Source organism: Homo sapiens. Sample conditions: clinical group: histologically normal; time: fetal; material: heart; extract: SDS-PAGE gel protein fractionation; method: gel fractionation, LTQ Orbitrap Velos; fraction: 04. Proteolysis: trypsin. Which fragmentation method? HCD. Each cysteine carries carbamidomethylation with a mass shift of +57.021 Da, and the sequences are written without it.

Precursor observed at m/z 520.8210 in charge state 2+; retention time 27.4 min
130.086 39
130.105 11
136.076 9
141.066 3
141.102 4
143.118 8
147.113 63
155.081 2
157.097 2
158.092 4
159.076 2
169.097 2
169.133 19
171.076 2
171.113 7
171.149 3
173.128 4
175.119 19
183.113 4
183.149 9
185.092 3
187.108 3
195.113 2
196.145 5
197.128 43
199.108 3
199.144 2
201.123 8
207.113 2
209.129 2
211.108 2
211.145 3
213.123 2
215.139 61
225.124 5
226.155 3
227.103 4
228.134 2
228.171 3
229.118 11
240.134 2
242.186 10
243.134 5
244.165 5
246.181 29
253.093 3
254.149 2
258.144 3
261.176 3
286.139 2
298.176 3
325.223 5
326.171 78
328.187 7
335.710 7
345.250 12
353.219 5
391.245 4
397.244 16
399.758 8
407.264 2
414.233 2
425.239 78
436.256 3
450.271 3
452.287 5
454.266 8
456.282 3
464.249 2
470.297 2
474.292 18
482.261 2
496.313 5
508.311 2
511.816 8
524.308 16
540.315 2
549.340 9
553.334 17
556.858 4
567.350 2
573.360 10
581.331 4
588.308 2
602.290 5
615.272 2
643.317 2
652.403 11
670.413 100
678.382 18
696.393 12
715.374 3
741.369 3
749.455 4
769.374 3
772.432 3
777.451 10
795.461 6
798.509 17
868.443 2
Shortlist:
- ELKPVEVVK (99%)
Source protein: Titin (TTN, Q8WZ42)
Location: 5887-5895
Species: Homo sapiens
Ion assignments: y6 = 670.413, internal-PVEV = 425.239, internal-PVE = 326.171, y1 = 147.113, a2 = 215.139, internal-PV = 197.128, y1-17 = 130.086, y2 = 246.181, internal-PV-28 = 169.133, y4 = 474.292, b6-18 = 678.382, y7 = 798.509, internal-PVEVV = 524.308, y3 = 345.250, b6 = 696.393, y6-18 = 652.403, internal-VE = 229.118, y5 = 573.360, b7-18 = 777.451, internal-LK = 242.186, b5-18 = 549.340, internal-VE-28 = 201.123, internal-KPVE = 454.266, y7^2 = 399.758, p-18^2 = 511.816, internal-VEV = 328.187, y6^2 = 335.710, b7 = 795.461, b2 = 243.134, b2-18 = 225.124, b3-18 = 353.219, internal-KPV = 325.223, y7-17^2 = 391.245, y4-18 = 456.282, b4-18 = 450.271, internal-KP = 226.155, y2-18 = 228.171, internal-VV-28 = 171.149, internal-VV = 199.144, internal-VE-18 = 211.108, b5 = 567.350